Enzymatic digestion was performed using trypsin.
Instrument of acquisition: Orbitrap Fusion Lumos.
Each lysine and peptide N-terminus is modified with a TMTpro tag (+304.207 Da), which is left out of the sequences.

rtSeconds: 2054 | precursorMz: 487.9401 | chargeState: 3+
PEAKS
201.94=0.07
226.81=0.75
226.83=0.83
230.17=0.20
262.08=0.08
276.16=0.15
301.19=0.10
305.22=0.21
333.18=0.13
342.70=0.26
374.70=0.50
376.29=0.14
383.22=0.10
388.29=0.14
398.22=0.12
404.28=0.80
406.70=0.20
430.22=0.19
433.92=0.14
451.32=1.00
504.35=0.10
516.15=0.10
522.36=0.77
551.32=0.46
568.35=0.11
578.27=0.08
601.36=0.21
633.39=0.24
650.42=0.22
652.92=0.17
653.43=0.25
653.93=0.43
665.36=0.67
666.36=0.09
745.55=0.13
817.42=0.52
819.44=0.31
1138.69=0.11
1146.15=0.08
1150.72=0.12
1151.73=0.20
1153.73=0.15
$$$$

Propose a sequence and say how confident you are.
VM[Oxidation]NM[Oxidation]QAK [99%]

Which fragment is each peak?
305.22  intact tag
376.29  a1+
404.28  b1+
451.32  y1+
504.35  y2-H2O+
522.36  y2+
551.32  b2+
601.36  b3-CH4SO+
633.39  y3-NH3+
650.42  y3+
665.36  b3+

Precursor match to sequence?
Against the calculated m/z of 487.9398, the error is +0.6 ppm.

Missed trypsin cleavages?
No missed sites.

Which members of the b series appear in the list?
b1, b2 and b3.

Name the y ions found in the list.
y1, y2 and y3.